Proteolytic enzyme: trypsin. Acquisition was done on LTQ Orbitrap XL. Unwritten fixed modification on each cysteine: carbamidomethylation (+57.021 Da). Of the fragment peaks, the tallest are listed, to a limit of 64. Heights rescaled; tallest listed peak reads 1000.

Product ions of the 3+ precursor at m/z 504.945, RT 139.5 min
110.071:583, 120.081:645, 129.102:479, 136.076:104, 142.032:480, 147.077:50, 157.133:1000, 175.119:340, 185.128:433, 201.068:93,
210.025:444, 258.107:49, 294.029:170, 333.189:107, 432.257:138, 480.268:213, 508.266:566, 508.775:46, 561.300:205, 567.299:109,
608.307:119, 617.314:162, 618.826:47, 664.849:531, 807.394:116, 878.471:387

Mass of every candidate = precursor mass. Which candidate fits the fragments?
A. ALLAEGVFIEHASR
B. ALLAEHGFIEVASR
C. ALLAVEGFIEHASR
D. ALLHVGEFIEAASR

Best fit: B
Matching the b and y ions to the spectrum gives 6 for A, 9 for B, 5 for C and 5 for D.

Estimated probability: 0.99
Peak labels:
175.119 y1
333.189 y3
432.257 y4
561.300 y5
878.471 y8
508.266 y9²⁺
608.307 y11²⁺
664.849 y12²⁺
185.128 b2
157.133 a2
110.071 imm H
120.081 imm F